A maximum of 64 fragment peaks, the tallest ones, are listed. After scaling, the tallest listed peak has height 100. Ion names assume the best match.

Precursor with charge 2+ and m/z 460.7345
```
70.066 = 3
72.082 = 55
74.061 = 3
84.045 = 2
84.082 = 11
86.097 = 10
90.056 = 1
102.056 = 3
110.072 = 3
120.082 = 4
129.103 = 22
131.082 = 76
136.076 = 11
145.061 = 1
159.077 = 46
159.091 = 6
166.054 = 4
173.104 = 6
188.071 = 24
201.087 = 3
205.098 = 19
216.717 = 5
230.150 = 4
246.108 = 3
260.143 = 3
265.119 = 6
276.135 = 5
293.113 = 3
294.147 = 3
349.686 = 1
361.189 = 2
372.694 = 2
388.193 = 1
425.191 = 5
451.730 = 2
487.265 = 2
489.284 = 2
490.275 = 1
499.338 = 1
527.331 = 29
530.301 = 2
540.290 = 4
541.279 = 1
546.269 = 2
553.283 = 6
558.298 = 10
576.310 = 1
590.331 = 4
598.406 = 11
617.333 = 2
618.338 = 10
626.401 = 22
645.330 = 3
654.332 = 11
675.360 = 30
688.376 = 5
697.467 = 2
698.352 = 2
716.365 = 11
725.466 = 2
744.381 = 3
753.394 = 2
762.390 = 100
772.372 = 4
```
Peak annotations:
205.10 y1
276.14 y2
618.34 y5
675.36 y6
762.39 y7
159.08 b2
246.11 b3
546.27 b6
645.33 b7
716.37 b8
744.38 y7-H2O
372.69 y7-H2O++
265.12 b6-NH3++
698.35 b8-H2O
349.69 b8-H2O++
131.08 a2
688.38 a8
451.73 parent-H2O++
145.06 internal SG
388.19 internal SGSR
72.08 immonium V
159.09 immonium W
Assignment: SASGSRVAW, probability 99%
Mass error: +3.5 ppm
Matched intensity: 60%
Organism: Homo sapiens

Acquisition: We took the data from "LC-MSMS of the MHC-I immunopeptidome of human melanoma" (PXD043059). Organism: Homo sapiens. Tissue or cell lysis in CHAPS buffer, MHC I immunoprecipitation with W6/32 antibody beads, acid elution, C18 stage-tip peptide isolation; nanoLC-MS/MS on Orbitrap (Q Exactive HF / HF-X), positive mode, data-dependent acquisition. Recorded for this sample: extract: MHC class I immunoprecipitated peptides. Prep note: protease digestion skipped.